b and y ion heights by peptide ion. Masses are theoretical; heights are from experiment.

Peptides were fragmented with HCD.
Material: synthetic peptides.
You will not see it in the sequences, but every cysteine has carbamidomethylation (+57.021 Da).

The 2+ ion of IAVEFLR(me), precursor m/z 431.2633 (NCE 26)
185.128   52% b2
189.135   6% y1
284.197   5% b3
302.219   4% y2
339.203   8% y5²⁺
449.287   27% y3
560.308   3% b5
578.330   54% y4
677.398   100% y5
748.435   63% y6

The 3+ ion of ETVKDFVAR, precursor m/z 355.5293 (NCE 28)
173.116   3% y3²⁺
175.119   20% y1
246.156   100% y2
345.224   40% y3
368.211   16% y6²⁺
417.745   5% y7²⁺
468.269   2% y8²⁺
492.293   11% y4
573.288   1% b5
607.320   23% y5
735.415   6% y6

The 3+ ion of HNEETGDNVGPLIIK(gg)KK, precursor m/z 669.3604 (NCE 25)
147.113   15% y1
252.109   34% b2
449.170   11% b8²⁺
477.329   68% y7²⁺
498.704   12% b9²⁺
505.840   100% y8²⁺
517.346   15% y3
527.215   17% b10²⁺
555.374   15% y9²⁺
575.742   15% b11²⁺
612.395   14% y10²⁺
630.430   36% y4
743.514   29% y5
783.290   27% b7
813.465   14% y14²⁺
856.598   12% y6
877.986   50% y15²⁺
897.333   89% b8
935.007   75% y16²⁺
953.651   56% y7
996.402   40% b9
1010.672   59% y8
1053.423   49% b10